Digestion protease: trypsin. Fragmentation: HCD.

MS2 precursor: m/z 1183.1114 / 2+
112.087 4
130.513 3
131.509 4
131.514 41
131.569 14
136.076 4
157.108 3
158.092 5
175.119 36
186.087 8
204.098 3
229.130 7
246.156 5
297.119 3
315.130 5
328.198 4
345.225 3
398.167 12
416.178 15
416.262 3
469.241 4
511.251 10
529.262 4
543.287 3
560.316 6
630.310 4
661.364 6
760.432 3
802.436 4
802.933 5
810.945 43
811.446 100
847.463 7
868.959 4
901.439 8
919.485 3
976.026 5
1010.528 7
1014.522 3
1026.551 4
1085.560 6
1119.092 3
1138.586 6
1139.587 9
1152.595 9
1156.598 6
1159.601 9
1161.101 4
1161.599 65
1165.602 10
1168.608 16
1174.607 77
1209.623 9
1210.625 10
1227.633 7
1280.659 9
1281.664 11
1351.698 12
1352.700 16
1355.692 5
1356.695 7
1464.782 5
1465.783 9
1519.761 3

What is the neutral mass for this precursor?
Using (m/z − 1.00728) × 2, the mass is 2364.208 Da.

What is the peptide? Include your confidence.
  (ac)-SGQTLTDRIAAAQYSVTGSAVAR - near certain

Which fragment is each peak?
112.09: imm. R-NH3
136.08: imm. Y
157.11: y1-H2O
158.09: y1-NH3
175.12: y1
186.09: internal-GQ
229.13: y2-NH3
246.16: y2
297.12: b3-H2O
315.13: b3
328.20: y3-NH3
345.23: y3
398.17: b4-H2O
416.18: b4
416.26: y4
511.25: b5-H2O
529.26: b5
543.29: y6-NH3
560.32: y6
630.31: b6
661.36: y7
760.43: y8
802.44: y16-NH3++
802.93: y16-NH3++ iso1
810.95: y16++
847.46: y9
901.44: b8
1010.53: y10
1014.52: b9
1085.56: b10
1138.59: y11
1139.59: y11 iso1
1156.60: b11
1174.61: prec-NH3++
1209.62: y12
1210.63: y12 iso1
1227.63: b12
1280.66: y13
1281.66: y13 iso1
1351.70: y14
1352.70: y14 iso1
1355.69: b13
1356.70: b13 iso1
1464.78: y15
1465.78: y15 iso1

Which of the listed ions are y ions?
y1, y2, y3, y4, y6, y7, y8, y9, y10, y11, y12, y13, y14, y15 and y16.

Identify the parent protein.
Clathrin coat assembly protein AP180 (Snap91, Q61548, Mus musculus), residues 2 to 24.

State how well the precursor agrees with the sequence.
The expected m/z is 1183.1090, making the error +2.1 ppm.

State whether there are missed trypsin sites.
Uncut after R8; total 1.